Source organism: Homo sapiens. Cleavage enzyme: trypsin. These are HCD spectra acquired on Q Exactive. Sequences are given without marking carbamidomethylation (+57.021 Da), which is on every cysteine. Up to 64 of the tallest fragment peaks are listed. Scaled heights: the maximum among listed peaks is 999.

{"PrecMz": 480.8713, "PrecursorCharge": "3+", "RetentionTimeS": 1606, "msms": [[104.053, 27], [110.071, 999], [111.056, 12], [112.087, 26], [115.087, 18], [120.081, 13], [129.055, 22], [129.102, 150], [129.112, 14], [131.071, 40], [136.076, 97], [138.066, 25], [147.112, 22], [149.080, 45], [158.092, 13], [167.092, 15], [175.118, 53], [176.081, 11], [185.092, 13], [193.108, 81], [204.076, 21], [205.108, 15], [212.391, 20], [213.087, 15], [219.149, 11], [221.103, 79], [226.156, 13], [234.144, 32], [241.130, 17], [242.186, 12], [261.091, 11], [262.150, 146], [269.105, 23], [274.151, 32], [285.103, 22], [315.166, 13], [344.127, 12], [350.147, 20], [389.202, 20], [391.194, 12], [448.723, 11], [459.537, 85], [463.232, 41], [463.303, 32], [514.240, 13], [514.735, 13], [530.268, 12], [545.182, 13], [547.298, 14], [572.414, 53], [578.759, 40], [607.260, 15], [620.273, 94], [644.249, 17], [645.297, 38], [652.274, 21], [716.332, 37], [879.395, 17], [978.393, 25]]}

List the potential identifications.
HM[Oxidation]EMYADRESR
Certainty: secure

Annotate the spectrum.
Imm-M at 104.05; Imm-H at 110.07; Imm-R-NH3 at 112.09; Imm-R at 129.11; Imm-Y at 136.08; y1-NH3 at 158.09; y1 at 175.12; b2-CH4SO at 221.10; EM internal at 261.09; y2 at 262.15; y4++ at 274.15; b2 at 285.10; b3-CH4SO at 350.15; y3 at 391.19; y7++ at 448.72; precursor-CH4SO+++ at 459.54; y8++ at 514.24; y4-NH3 at 530.27; b4 at 545.18; y4 at 547.30; y9++ at 578.76; y10-CH4SO++ at 620.27; b5-CH4SO at 644.25; y5-NH3 at 645.30; y10++ at 652.27; y6-NH3 at 716.33; y7-NH3 at 879.40

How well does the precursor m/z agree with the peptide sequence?
Error in ppm: -0.1 (calculated m/z 480.8713).

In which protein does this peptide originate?
Acetyl-CoA carboxylase 1 (ACACA, Q13085), residues 2104 to 2114.

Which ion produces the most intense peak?
The ion observed at m/z 110.071 is Imm-H. It represents the immonium ion of histidine.

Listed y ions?
y1, y2, y3, y4, y7, y8, y9 and y10.